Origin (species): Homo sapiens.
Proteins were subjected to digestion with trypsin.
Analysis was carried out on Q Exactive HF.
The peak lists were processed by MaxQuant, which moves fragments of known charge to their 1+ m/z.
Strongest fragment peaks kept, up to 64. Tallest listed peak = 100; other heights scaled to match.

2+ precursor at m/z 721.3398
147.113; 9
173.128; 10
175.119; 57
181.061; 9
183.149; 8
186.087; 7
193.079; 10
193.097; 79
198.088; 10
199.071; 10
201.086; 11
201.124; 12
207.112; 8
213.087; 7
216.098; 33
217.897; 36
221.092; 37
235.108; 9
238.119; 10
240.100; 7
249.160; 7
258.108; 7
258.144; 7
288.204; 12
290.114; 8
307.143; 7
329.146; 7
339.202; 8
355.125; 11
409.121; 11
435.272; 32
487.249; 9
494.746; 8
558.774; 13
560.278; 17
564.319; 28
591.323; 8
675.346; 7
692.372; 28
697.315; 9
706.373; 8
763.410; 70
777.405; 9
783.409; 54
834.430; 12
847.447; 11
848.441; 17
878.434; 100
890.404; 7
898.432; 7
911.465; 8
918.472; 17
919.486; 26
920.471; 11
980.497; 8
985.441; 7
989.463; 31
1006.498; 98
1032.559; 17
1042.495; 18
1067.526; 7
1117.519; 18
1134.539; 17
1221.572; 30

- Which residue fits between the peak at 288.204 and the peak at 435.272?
  With a residue mass of 147.068, phenylalanine (F) matches the gap of 147.068.

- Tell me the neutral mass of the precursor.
  Neutral mass = 2 × (m/z − 1.00728) = 1440.665 Da.

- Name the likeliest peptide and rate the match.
  GYSQQDAQEFLR
Chance of being right: 99%

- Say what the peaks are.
  878.434: y_7; 1006.498: y_8; 193.097: a_2; 763.410: y_6; 175.119: y_1; 221.092: b_2; 216.098: int SQ; 435.272: y_3; 989.463: y_8-17; 1221.572: y_10; 564.319: y_4; 692.372: y_5; 1117.519: y_9-17; 1134.539: y_9; 558.774: y_9-18^2+; 288.204: y_2; 198.088: int SQ-18; 494.746: y_8-18^2+; 290.114: b_3-18; 240.100: int QE-18; 258.108: int QE; 329.146: int AQE; 675.346: y_5-17

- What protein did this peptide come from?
  Ubiquitin carboxyl-terminal hydrolase 33 (USP33, Q8TEY7), residues 266 to 277.

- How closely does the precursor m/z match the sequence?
  The deviation from the calculated m/z of 721.3390 is +1.2 ppm.

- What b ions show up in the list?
  b2.

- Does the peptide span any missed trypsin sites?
  None.